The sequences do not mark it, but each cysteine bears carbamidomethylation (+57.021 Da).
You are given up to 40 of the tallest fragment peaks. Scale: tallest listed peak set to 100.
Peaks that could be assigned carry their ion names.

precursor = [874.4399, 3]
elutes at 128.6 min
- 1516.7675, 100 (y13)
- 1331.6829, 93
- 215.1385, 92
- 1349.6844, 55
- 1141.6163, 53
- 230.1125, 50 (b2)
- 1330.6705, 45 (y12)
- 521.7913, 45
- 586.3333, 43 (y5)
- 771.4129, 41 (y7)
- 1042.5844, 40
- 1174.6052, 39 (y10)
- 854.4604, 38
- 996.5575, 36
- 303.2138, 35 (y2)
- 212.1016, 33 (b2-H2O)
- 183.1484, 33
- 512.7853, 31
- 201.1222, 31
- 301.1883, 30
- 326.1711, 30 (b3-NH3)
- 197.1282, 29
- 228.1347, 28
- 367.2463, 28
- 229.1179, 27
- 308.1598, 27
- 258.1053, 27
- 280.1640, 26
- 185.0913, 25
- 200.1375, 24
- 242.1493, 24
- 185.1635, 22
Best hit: QTLDSATQFIWGVFQQNAPADRK, probable, 90%
Elemental formula: C117H177N33O36
Precursor mass error: -2.1 ppm
Explained intensity: 32%
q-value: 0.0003

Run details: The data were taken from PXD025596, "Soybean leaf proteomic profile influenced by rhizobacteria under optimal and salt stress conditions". Origin (species): Glycine max. Sample conditions: material: leaf; setting: growth chamber, vermiculite; time: 28 days after planting. Cleavage enzyme: trypsin. The measurements were made on Q Exactive HF.